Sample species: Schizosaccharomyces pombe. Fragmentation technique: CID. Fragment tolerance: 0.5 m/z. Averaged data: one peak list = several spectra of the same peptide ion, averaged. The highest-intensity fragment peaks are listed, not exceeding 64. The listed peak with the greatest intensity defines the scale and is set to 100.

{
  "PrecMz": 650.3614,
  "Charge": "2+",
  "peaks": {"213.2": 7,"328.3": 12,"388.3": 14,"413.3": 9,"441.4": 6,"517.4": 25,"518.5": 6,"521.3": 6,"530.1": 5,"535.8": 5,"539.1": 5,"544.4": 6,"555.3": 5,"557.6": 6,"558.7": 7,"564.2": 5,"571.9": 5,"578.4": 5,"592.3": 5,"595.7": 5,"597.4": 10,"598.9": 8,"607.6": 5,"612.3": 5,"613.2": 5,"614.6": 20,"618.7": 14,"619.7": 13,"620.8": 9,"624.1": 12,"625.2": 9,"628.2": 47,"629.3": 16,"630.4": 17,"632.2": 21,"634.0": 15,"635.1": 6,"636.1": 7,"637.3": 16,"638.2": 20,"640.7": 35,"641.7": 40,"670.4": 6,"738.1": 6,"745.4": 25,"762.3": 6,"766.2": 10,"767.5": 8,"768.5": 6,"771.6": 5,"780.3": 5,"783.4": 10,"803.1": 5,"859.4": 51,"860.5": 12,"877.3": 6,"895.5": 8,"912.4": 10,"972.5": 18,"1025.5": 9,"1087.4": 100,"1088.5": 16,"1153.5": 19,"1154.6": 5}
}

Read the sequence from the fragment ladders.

Converting the precursor at m/z 650.3614 (2+) to neutral mass gives 1298.708 Da.

With water plus a proton (19.018) as the starting point, the y ladder from the C-terminus reads:
y ion 388.3: +369.3 = a stretch that the mass alone does not identify
y ion 517.4: +129.1 = E
y ion 630.4: +113.0 = L/I
y ion 745.4: +115.0 = D
y ion 859.4: +114.0 = N
y ion 972.5: +113.1 = L/I
y ion 1087.4: +114.9 = D
Last y ion to MH+: 212.3 = a gap that could be D + P, or L/I + V

b fragments, read from the N-terminus, starting with one proton (1.007):
b2 213.2: +212.2 = a gap that could be D + P, or L/I + V
b3 328.3: +115.1 = D
b4 441.4: +113.1 = L/I
b5 555.3: +113.9 = N
b6 670.4: +115.1 = D
b7 783.4: +113.0 = L/I
b8 912.4: +129.0 = E
b9 1025.5: +113.1 = L/I
b10 1153.5: +128.0 = K/Q
Beyond the last b ion, up to the whole peptide (MH+, less water): 128.2 = K/Q

What the steps support is [212.2]DLNDLEL(K/Q)(K/Q); they leave the rest open. Read L as L or I.

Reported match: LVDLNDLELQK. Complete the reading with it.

- LV: calculated 212.152, observed 212.2
Calculated mass 1298.708 Da; observed 1298.708 Da.

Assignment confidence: high, 99%
Assigned peaks: 213.2 is b(2), 328.3 is b(3), 388.3 is y(3), 413.3 is a(4), 441.4 is b(4), 517.4 is y(4), 518.5 is y(4) iso1, 544.4 is y(9)^2, 555.3 is b(5), 612.3 is y(5)-H2O, 630.4 is y(5), 641.7 is precursor-H2O^2, 670.4 is b(6), 745.4 is y(6), 783.4 is b(7), 859.4 is y(7), 860.5 is y(7) iso1, 895.5 is b(8)-NH3, 912.4 is b(8), 972.5 is y(8), 1025.5 is b(9), 1087.4 is y(9), 1088.5 is y(9) iso1, 1153.5 is b(10), 1154.6 is b(10) iso1